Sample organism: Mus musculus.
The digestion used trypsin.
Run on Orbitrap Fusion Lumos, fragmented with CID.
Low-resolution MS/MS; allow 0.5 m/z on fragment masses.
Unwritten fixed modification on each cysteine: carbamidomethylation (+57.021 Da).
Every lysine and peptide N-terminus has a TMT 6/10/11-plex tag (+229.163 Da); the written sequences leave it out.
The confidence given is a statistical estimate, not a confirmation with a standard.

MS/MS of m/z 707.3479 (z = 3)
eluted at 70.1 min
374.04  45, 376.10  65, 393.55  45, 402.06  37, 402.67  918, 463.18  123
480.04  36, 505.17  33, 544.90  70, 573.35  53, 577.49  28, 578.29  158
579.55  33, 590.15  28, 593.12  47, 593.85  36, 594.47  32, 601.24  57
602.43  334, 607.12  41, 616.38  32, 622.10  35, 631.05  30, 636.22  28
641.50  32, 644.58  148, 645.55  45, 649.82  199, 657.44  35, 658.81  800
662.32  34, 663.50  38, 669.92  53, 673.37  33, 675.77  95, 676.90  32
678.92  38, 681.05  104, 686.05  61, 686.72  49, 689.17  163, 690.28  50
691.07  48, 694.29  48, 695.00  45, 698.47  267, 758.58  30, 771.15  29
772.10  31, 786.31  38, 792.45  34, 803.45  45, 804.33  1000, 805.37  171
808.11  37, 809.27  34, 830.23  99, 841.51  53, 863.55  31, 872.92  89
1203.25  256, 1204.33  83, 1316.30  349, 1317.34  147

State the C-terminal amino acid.
K, that is, lysine.

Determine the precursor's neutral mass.
2119.022 Da [(m/z − 1.00728) × 3].

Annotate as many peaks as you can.
- 376.10: y1 +K
- 463.18: y2 +S
- 578.29: y3 +D
- 804.33: y5 +PE
- 402.67: y5 2+
- 830.23: b6
- 1203.25: b9 +EED
- 602.43: b9 2+
- 1316.30: b10 +I
- 658.81: b10 2+
- 872.92: b14 2+
- 689.17: y4-H2O
- 786.31: y5-H2O
- 649.82: b10-H2O 2+
- 698.47: b11-H2O 2+
- 805.37: y5 M+1
- 1204.33: b9 M+1
- 1317.34: b10 M+1

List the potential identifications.
DLDAGEEEDIPEDSK
Chance of being right: 99%

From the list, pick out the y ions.
y1, y2, y3 and y5.

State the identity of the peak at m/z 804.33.
The ion at m/z 804.33 is y5, corresponding to the last 5 residues (PEDSK), charge 1+.

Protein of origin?
Sodium/glucose cotransporter 1 (Slc5a1, Q8C3K6), residues 572 to 586.